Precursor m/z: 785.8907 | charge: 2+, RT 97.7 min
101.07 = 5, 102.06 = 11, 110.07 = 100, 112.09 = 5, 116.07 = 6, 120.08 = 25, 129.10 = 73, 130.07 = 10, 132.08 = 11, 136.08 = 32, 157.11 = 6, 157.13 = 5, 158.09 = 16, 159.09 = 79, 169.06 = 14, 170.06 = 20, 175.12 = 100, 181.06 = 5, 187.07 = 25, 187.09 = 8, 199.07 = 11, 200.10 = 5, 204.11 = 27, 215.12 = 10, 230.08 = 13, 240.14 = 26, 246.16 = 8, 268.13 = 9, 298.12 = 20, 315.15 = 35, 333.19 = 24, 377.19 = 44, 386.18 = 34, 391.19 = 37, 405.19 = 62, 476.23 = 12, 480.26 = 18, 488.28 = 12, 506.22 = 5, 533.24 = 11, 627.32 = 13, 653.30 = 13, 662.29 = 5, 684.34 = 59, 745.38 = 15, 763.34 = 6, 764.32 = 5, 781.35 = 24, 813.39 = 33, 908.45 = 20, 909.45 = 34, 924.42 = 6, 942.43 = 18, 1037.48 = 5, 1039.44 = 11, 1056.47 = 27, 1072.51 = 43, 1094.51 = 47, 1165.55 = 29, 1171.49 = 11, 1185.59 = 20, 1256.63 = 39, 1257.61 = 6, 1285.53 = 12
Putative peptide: WQAIYKQFDTDR (99%)
Modified residues: none
Chemical formula: C72H103N19O21
Mass error: +5.9 ppm
Matched intensity: 40%
Cleavages seen: 9 of 11
Measured neutral mass: 1569.767 Da
Order not shown by the fragments: W1-Q2, T10-D11
Fragment annotation: 175.12 is y1, 391.19 is y3, 506.22 is y4, 653.30 is y5, 781.35 is y6, 909.45 is y7, 1072.51 is y8, 1185.59 is y9, 1256.63 is y10, 315.15 is b2, 386.18 is b3, 157.11 is y1-H2O, 158.09 is y1-NH3, 763.34 is y6-H2O, 764.32 is y6-NH3, 298.12 is b2-NH3, 200.10 is internal QA, 101.07 is imm Q, 112.09 is imm R-NH3, 120.08 is imm F, 136.08 is imm Y, 159.09 is imm W

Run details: The sample is from Homo sapiens. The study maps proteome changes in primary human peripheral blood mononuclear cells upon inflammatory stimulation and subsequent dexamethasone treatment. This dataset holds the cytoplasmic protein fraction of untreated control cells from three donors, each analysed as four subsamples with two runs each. Experimental condition: material: peripheral blood mononuclear cells; treatment: untreated control; extract: cytoplasmic proteins; method: LC-MS/MS, Q Exactive. The peptides result from digestion with trypsin. Method used for fragmentation: HCD.